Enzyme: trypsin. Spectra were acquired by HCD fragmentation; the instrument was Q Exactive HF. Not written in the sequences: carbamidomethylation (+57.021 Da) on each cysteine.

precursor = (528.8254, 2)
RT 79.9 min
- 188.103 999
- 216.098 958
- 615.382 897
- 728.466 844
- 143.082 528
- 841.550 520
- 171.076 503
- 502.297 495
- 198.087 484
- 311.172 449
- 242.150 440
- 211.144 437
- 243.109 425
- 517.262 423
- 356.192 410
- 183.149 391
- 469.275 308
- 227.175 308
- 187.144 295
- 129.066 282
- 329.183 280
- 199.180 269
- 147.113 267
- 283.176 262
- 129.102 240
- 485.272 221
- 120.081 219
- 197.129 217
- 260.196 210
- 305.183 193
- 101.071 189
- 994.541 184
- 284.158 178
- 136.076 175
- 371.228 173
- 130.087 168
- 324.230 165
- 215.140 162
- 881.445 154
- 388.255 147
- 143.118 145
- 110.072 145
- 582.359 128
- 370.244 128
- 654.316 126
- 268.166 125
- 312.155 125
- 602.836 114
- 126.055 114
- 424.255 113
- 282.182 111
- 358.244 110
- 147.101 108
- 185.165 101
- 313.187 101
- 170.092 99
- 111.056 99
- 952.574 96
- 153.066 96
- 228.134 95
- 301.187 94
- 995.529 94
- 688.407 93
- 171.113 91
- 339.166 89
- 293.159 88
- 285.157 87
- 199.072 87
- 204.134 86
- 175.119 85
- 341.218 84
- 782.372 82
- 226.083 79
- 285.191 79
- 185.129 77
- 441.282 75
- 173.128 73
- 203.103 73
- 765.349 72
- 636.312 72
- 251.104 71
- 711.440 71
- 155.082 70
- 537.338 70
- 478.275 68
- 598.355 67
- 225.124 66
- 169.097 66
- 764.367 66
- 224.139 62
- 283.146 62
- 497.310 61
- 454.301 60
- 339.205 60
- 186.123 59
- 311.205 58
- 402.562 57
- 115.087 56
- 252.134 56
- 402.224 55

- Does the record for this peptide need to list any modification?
  No modification to report.

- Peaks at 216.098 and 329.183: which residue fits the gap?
  With a residue mass of 113.084, leucine or isoleucine (L/I) matches the gap of 113.085.

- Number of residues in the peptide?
  Its length is 9 residues.

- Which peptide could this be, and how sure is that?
  NTLLLNQLK
Confidence: near certain

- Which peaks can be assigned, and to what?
  Imm-Q at 101.071, y1-H2O at 129.102, y1-NH3 at 130.087, y1 at 147.113, a2 at 188.103, b2-H2O at 198.087, b2-NH3 at 199.072, b2 at 216.098, y2 at 260.196, a3 at 301.187, b3-H2O at 311.172, b3-NH3 at 312.155, b3 at 329.183, int(LLN) at 341.218, int(LNQ) at 356.192, y3-H2O at 370.244, y3-NH3 at 371.228, y3 at 388.255, b4-H2O at 424.255, int(LLLN) at 454.301, int(LLNQ) at 469.275, y4-NH3 at 485.272, y4 at 502.297, b5-H2O at 537.338, y5-NH3 at 598.355, y5 at 615.382, y6-NH3 at 711.440, y6 at 728.466, y7 at 841.550

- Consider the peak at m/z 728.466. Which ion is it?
  The ion at m/z 728.466 is y6, corresponding to the last 6 residues (LLNQLK), charge 1+.